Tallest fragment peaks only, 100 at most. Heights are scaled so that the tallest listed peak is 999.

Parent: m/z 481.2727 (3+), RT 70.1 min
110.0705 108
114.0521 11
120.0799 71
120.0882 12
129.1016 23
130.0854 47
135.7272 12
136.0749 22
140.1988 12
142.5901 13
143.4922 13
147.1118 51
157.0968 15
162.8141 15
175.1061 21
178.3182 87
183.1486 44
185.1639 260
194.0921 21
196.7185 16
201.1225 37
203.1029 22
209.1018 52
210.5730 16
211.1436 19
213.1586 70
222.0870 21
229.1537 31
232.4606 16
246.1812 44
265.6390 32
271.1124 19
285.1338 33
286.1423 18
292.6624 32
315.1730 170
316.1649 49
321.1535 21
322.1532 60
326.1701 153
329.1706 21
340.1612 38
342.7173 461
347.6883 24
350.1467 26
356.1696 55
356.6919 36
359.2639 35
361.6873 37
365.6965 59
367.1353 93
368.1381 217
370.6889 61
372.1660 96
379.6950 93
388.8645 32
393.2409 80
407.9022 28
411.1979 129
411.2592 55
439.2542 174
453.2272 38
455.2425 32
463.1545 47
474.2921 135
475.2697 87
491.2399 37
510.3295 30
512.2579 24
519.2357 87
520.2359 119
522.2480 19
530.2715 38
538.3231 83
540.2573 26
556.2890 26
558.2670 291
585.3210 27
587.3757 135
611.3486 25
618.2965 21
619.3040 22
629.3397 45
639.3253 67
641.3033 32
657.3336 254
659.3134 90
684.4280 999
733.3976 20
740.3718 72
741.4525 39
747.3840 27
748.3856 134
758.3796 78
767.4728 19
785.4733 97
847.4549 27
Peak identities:
147.1118 y1 +K
246.1812 y2 +V
359.2639 y3 +L
474.2921 y4 +D
587.3757 y5 +L
684.4280 y6 +P
342.7173 y6 2+
785.4733 y7 +T
393.2409 y7 2+
203.1029 b2 +TT
340.1612 b3 +H
411.1979 b4 +A
558.2670 b5 +F
657.3336 b6 +V
329.1706 b6 2+
758.3796 b7 +T
379.6950 b7 2+
129.1016 y1-H2O
130.0854 y1-NH3
229.1537 y2-NH3
611.3486 y11-H2O 2+
322.1532 b3-H2O
540.2573 b5-H2O
639.3253 b6-H2O
740.3718 b7-H2O
370.6889 b7-H2O 2+
175.1061 a2
530.2715 a5
629.3397 a6
475.2697 parent-H2O 3+
183.1486 int. PL-CO
185.1639 int. LV-CO
201.1225 int. VT
209.1018 int. HA
211.1436 int. PL
213.1586 int. LV
326.1701 int. PLD
356.1696 int. HAF
411.2592 int. VTPL
439.2542 int. PLDL
455.2425 int. HAFV
538.3231 int. PLDLV
110.0705 Imm-H
120.0799 Imm-F
Peptide: TTHAFVTPLDLVK
Conf.: 99%
Modified residues: none; Elemental formula: C67H108N16O19; Theoretical neutral mass: 1440.7977 Da; Explained intensity: 68%; Cleavages seen: 11 of 12

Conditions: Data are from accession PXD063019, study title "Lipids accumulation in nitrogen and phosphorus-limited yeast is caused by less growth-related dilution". The study covers Yarrowia lipolytica and Rhodotorula toruloides. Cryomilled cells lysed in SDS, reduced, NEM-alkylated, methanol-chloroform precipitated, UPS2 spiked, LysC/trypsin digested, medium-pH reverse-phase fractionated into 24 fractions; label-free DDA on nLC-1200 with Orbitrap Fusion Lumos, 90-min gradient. Digest: trypsin. The method of fragmentation was HCD.